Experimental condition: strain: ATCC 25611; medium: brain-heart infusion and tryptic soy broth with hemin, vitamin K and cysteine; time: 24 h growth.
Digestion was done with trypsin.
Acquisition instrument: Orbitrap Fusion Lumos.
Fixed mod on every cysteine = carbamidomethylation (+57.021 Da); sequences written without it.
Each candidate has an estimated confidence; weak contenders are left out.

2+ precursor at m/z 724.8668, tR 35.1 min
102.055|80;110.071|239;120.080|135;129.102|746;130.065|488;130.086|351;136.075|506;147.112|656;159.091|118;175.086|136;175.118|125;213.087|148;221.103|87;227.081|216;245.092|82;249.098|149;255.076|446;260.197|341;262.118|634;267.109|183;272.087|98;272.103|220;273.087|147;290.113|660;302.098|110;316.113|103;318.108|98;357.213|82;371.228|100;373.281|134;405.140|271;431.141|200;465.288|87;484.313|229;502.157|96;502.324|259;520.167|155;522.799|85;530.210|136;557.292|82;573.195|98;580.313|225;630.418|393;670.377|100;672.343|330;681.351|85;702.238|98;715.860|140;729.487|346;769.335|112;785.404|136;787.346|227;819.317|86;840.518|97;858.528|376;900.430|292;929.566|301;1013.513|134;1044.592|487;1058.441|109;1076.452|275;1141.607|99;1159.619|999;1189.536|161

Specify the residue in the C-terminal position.
Lysine [K].

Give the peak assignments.
147.11 -> y1, 260.20 -> y2, 373.28 -> y3, 502.32 -> y4, 630.42 -> y5, 729.49 -> y6, 858.53 -> y7, 929.57 -> y8, 465.29 -> y8++, 1044.59 -> y9, 522.80 -> y9++, 1159.62 -> y10, 580.31 -> y10++, 681.35 -> y11++, 290.11 -> b2, 405.14 -> b3, 520.17 -> b4, 819.32 -> b7, 1076.45 -> b9, 1189.54 -> b10, 129.10 -> y1-H2O, 130.09 -> y1-NH3, 484.31 -> y4-H2O, 840.52 -> y7-H2O, 1141.61 -> y10-H2O, 672.34 -> y11-H2O++, 272.10 -> b2-H2O, 502.16 -> b4-H2O, 573.20 -> b5-H2O, 702.24 -> b6-H2O, 1058.44 -> b9-H2O, 262.12 -> a2, 715.86 -> prec-H2O++, 302.10 -> internal DDA, 316.11 -> internal DAE, 318.11 -> internal W[Oxidation]D, 357.21 -> internal EVK, 371.23 -> internal KEI, 431.14 -> internal DDAE, 102.06 -> immonium E, 159.09 -> immonium W

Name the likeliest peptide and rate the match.
SW[Oxidation]DDAEVKEILK (confidence 90%)

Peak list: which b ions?
b2, b3, b4, b7, b9 and b10.

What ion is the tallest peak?
At m/z 1159.619 the ion is y10, which denotes the last 10 residues (DDAEVKEILK), charge 1+.

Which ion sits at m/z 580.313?
You are looking at y10++ at m/z 580.313, which corresponds to the last 10 residues (DDAEVKEILK), charge 2+.

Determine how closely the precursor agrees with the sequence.
Using the theoretical m/z of 724.8670, one obtains an error of -0.3 ppm.